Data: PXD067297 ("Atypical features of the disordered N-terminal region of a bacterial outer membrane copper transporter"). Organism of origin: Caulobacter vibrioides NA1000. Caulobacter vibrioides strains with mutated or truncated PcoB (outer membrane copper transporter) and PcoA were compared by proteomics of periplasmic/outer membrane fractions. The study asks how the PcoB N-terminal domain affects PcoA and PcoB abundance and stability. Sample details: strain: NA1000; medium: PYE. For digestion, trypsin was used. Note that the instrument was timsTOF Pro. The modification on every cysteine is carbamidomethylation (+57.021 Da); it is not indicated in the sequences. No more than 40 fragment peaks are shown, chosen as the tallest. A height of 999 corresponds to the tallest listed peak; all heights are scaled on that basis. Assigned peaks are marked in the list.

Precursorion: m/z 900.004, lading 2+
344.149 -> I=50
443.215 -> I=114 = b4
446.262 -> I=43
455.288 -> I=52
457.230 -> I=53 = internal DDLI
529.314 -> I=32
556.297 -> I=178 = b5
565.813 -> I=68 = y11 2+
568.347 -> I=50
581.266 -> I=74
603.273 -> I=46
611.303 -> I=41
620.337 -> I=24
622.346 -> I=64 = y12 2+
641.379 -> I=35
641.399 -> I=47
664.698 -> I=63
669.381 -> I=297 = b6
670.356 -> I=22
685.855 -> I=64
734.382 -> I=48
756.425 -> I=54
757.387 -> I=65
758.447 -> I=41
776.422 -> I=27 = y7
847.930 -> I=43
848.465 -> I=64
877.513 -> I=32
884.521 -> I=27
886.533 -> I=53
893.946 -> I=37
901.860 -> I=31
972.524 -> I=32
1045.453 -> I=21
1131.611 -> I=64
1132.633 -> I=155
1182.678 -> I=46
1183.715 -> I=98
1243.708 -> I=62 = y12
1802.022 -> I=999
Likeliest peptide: LVDDLIPGTVTATTVQR 0.90
Modifications: none
Formula: C78H135N21O27
Theoretical neutral mass: 1797.9836 Da
Bond coverage: 4 of 16
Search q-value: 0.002
Protein: Flagellar biosynthesis protein FlhA (flhA, Q03845)
Protein positions: 529-545